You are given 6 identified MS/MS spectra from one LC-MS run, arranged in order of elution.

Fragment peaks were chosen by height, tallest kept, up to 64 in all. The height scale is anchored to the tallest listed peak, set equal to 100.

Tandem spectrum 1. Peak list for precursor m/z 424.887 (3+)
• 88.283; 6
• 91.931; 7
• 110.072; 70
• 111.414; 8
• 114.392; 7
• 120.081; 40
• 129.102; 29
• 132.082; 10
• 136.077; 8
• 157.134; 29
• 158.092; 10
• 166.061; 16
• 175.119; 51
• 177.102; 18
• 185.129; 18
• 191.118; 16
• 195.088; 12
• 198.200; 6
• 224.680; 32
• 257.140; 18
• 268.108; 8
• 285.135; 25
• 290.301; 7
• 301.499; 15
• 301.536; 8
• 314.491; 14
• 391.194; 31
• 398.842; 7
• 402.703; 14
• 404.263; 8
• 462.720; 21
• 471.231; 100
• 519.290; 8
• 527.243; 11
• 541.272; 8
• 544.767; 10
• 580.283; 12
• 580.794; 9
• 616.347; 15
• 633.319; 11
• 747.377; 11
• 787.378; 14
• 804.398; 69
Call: IAFHGNNKSER (prob. 99%)
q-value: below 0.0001; Residues the ladder does not order: S9-E10
Fragment assignments: {"y(1)": 175.119, "y(3)": 391.194, "y(4)": 519.290, "y(6)": 747.377, "y(7)": 804.398, "y(7)^2+": 402.703, "y(8)^2+": 471.231, "y(8)^3+": 314.491, "y(9)^2+": 544.767, "y(10)^2+": 580.283, "b(2)": 185.129, "y(1)-NH3": 158.092, "y(7)-NH3": 787.378, "y(8)-NH3^2+": 462.720, "a(2)": 157.134, "internal HG": 195.088, "internal FH-CO": 257.140, "internal FH": 285.135, "imm(H)": 110.072, "imm(F)": 120.081}

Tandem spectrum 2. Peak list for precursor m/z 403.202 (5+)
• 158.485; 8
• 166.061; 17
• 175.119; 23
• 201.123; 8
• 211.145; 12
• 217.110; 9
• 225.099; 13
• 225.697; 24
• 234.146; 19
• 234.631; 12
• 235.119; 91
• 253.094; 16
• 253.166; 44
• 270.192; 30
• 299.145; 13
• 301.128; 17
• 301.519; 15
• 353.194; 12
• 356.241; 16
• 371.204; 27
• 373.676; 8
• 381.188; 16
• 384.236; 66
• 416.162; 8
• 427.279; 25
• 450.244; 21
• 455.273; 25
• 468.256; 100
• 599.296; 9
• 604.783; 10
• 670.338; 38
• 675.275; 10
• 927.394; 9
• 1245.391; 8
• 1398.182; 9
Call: LRNANSAYHDTVAMPHSK (prob. 90%)
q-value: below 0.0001; Residues the ladder does not order: L1-R2, N5-V12, S17-K18
Fragment assignments: {"y(2)": 234.146, "y(3)": 371.204, "y(4)": 468.256, "y(4)^2+": 234.631, "y(5)": 599.296, "y(6)": 670.338, "b(2)": 270.192, "b(3)": 384.236, "b(4)": 455.273, "y(3)-H2O": 353.194, "y(4)-H2O": 450.244, "b(2)-NH3": 253.166, "a(3)": 356.241, "a(4)": 427.279, "internal TV": 201.123, "internal HS": 225.099, "internal PH": 235.119, "internal HD": 253.094, "internal YH": 301.128}

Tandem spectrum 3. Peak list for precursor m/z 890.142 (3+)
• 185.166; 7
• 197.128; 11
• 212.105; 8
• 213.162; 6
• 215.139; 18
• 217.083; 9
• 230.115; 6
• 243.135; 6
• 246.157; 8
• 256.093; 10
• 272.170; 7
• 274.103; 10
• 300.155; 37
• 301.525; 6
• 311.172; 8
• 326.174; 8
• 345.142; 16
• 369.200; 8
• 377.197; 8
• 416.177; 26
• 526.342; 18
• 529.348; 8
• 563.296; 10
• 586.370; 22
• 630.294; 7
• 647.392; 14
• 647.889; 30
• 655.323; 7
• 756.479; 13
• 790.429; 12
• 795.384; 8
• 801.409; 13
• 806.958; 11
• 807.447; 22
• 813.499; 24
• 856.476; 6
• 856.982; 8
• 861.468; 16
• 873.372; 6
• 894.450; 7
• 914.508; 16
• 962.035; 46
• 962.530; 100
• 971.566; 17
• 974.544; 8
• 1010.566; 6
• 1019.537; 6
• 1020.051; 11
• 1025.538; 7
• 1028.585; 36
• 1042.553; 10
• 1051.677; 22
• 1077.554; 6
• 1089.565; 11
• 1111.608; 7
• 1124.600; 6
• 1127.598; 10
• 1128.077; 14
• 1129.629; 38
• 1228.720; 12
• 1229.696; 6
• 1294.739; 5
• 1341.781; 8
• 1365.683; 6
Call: DTGAAPAGFGPQGTVLVTGGTGGLGALVAR (prob. 90%)
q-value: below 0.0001; Residues the ladder does not order: D1-T2, P6-V15, G20-T21, G23-L24, A26-V28, A29-R30
Fragment assignments: {"y(2)": 246.157, "y(5)": 529.348, "y(6)": 586.370, "y(8)": 756.479, "y(9)": 813.499, "y(11)": 971.566, "y(12)": 1028.585, "y(13)": 1129.629, "y(14)": 1228.720, "y(15)": 1341.781, "b(2)": 217.083, "b(3)": 274.103, "b(4)": 345.142, "b(5)": 416.177, "y(12)-H2O": 1010.566, "y(13)-H2O": 1111.608, "b(3)-H2O": 256.093, "internal TGA-H2O": 212.105, "internal TGA": 230.115, "internal AAPA": 311.172}

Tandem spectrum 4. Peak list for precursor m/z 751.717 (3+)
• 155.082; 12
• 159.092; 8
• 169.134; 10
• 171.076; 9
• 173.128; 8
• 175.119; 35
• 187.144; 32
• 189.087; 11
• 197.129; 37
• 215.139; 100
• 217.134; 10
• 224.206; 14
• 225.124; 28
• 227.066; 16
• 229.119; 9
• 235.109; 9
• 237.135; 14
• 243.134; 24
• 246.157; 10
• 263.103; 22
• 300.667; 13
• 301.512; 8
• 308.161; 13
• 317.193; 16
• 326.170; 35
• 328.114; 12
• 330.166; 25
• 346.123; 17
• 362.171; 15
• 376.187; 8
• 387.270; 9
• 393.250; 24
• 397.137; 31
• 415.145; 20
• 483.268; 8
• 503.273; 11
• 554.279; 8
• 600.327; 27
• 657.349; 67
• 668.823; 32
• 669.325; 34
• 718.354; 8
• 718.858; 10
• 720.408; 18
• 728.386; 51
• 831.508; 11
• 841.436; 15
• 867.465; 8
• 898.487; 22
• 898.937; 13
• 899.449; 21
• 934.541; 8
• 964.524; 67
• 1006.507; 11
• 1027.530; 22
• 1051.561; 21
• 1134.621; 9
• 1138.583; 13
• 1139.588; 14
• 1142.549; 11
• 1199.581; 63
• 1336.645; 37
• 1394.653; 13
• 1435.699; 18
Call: ELTIDFVVHGDEGLAGPWAAR (prob. 99%)
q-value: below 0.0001; Residues the ladder does not order: E1-L2, T3-I4, F6-V7, G13-L14
Fragment assignments: {"y(1)": 175.119, "y(2)": 246.157, "y(3)": 317.193, "y(4)": 503.273, "y(5)": 600.327, "y(5)^2+": 300.667, "y(6)": 657.349, "y(7)": 728.386, "y(9)": 898.487, "y(10)": 1027.530, "y(11)": 1142.549, "y(12)": 1199.581, "y(13)": 1336.645, "y(13)^2+": 668.823, "y(14)": 1435.699, "y(14)^2+": 718.354, "y(16)^2+": 841.436, "y(17)^2+": 898.937, "b(2)": 243.134, "b(2)-H2O": 225.124, "b(3)-H2O": 326.170, "b(5)-H2O": 554.279, "b(12)-H2O^2+": 669.325, "b(13)-H2O": 1394.653, "a(2)": 215.139, "internal GP": 155.082, "internal ID": 229.119, "internal DF-CO": 235.109, "internal VH": 237.135, "internal DF": 263.103, "internal TID": 330.166, "internal DFV": 362.171, "internal IDF": 376.187, "internal FVVH": 483.268, "imm(W)": 159.092, "y(14)^2+ isotope": 718.858}

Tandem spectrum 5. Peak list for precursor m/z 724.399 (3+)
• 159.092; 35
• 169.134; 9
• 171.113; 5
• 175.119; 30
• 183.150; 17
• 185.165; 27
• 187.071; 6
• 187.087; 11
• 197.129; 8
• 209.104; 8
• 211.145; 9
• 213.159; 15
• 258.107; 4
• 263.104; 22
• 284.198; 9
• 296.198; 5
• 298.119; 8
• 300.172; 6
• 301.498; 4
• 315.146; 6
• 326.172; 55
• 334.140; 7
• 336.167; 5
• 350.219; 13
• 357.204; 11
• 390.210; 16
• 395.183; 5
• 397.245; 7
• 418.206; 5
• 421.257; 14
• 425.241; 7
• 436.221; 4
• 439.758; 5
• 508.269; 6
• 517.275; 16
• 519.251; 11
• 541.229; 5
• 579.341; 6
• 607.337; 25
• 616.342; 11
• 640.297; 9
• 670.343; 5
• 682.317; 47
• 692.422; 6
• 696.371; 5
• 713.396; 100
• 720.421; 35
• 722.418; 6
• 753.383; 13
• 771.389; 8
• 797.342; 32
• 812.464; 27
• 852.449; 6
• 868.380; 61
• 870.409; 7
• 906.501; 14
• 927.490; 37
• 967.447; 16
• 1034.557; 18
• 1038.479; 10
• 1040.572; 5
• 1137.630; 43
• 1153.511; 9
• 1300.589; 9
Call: IVHAWLWQPLDVPVVQDR (prob. 99%)
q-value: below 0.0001; Residues the ladder does not order: I1-V2, Q16-D17
Fragment assignments: {"y(1)": 175.119, "y(3)": 418.206, "y(4)": 517.275, "y(5)": 616.342, "y(6)": 713.396, "y(6)^2+": 357.204, "y(7)": 812.464, "y(8)": 927.490, "y(9)": 1040.572, "y(10)": 1137.630, "b(2)": 213.159, "b(3)": 350.219, "b(4)": 421.257, "b(5)": 607.337, "b(6)": 720.421, "b(7)": 906.501, "b(8)": 1034.557, "y(6)-NH3": 696.371, "a(2)": 185.165, "a(5)": 579.341, "a(6)": 692.422, "internal VP-CO": 169.134, "internal PL-CO": 183.150, "internal VP": 197.129, "internal HA": 209.104, "internal PL": 211.145, "internal VPV": 296.198, "internal WL": 300.172, "internal WQ": 315.146, "internal PLD": 326.172, "internal HAW": 395.183, "internal PLDV": 425.241, "internal HAWL": 508.269, "imm(W)": 159.092}

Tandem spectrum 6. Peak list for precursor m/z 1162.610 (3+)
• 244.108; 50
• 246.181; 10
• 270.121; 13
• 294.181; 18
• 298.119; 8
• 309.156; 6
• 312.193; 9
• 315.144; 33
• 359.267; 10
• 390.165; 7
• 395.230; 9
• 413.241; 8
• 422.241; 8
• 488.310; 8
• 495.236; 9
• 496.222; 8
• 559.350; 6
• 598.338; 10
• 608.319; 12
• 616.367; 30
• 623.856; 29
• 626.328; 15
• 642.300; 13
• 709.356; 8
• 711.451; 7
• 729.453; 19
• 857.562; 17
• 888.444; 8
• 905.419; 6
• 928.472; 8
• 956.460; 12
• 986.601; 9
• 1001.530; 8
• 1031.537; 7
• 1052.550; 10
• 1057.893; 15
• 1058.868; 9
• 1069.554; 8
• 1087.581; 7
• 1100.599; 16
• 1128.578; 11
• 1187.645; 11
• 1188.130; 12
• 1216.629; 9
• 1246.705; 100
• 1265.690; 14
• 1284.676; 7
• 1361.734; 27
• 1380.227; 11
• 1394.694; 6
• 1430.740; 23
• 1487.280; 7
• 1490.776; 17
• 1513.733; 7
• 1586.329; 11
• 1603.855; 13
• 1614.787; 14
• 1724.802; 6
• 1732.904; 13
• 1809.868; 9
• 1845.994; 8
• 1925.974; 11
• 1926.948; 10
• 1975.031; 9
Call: WGAPTITNDGVSIAKEIELEDPYEKIGAELVK (prob. 99%)
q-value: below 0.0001; Source protein: Chaperonin GroEL (groL, A0ABY6I7C9); Residues the ladder does not order: W1-G2, P4-T5, N8-D9, G10-V11, S12-I13, A14-K15, P22-Y23, V31-K32
Fragment assignments: {"y(2)": 246.181, "y(3)": 359.267, "y(4)": 488.310, "y(5)": 559.350, "y(6)": 616.367, "y(7)": 729.453, "y(8)": 857.562, "y(9)": 986.601, "y(11)": 1246.705, "y(11)^2+": 623.856, "y(12)": 1361.734, "y(13)": 1490.776, "y(14)": 1603.855, "y(15)": 1732.904, "y(16)": 1845.994, "y(17)": 1975.031, "y(19)^2+": 1087.581, "y(21)^2+": 1187.645, "y(23)^2+": 1265.690, "y(25)^2+": 1380.227, "y(26)^2+": 1430.740, "y(27)^2+": 1487.280, "y(29)^2+": 1586.329, "y(29)^3+": 1057.893, "b(2)": 244.108, "b(3)": 315.144, "b(6)": 626.328, "b(9)": 956.460, "y(7)-H2O": 711.451, "b(5)-H2O": 495.236, "b(6)-H2O": 608.319, "b(7)-H2O": 709.356, "a(6)": 598.338, "internal PTI-H2O": 294.181, "internal PTI": 312.193, "internal PYE": 390.165, "internal PTIT": 413.241}

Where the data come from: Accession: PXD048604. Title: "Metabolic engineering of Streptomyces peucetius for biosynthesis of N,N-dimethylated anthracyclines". The sample derives from Streptomyces peucetius subsp. caesius. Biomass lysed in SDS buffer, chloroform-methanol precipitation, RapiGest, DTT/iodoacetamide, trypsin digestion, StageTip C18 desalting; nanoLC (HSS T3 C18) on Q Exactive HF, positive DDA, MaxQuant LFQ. Peptides were produced with trypsin as the protease. The instrument was Q Exactive HF, and the fragmentation method was HCD.